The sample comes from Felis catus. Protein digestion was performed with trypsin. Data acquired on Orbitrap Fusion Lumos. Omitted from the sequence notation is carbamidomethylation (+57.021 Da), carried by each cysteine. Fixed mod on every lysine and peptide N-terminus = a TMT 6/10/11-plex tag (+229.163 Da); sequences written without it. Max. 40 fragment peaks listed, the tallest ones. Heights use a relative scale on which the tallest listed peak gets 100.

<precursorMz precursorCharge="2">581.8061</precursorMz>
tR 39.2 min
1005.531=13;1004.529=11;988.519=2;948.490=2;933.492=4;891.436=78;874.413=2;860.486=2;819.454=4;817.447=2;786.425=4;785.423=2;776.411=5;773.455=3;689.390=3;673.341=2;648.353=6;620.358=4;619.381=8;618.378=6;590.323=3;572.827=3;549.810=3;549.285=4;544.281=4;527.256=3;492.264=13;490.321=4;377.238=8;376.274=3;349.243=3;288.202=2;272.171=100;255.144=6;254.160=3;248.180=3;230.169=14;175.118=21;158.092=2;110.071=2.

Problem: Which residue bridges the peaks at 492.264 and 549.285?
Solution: The step is 57.021; glycine (G) has residue mass 57.021 and matches it.

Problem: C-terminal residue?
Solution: The residue is arginine (R).

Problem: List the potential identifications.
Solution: FDGVQDPR
Probability correct: 0.99

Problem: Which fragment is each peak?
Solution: 175.12 (y1); 272.17 (y2); 377.24 (b1); 492.26 (b2); 549.29 (b3); 648.35 (b4); 776.41 (b5); 891.44 (b6); 158.09 (y1-NH3); 254.16 (y2-H2O); 255.14 (y2-NH3); 874.41 (b6-NH3); 349.24 (a1); 620.36 (a4); 230.17 (intact tag)

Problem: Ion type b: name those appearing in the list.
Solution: b1, b2, b3, b4, b5 and b6.

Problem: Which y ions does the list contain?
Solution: y1 and y2.